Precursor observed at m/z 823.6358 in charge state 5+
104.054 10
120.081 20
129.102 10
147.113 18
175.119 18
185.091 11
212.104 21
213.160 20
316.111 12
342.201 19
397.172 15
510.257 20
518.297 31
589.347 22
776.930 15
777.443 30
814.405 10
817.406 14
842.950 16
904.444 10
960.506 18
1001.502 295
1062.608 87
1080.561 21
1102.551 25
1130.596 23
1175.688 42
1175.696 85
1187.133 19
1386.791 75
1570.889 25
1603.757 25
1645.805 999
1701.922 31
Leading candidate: RVTGHLLGVEIPNPSMISEEVIIVAEDLTPSDTAQLNR (probable)
PTMs: none
Formula: C178H297N49O60S
Theoretical neutral mass: 4113.1416 Da
Matched intensity: 33%
Backbone bonds with an ion: 11 of 37
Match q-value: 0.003
Protein: Phosphoenolpyruvate-protein phosphotransferase (ptsI, P08838)
Organism: Bacillus subtilis
Measured neutral mass: 4113.143 Da
Order not fixed by the main ion series: R1-E10, P12-N13, P14-S15, I17-E20, V21-L28, D32-N37
Fragment annotation:
175.119: y1
817.406: y7
904.444: y8
1001.502: y9
1102.551: y10
1062.608: b10
1175.688: b11
1386.791: b13
1570.889: b15
1701.922: b16
1080.561: b20^2
776.930: b15-H2O^2
842.950: b16-NH3^2
342.201: internal-VEI
104.054: imm M

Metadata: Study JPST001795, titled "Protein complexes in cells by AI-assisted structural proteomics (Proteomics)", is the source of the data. Organism(s): Bacillus subtilis subsp. subtilis str. 168. Recorded for this sample: strain: 168. Enzyme used for proteolysis: trypsin. The instrument was Q Exactive.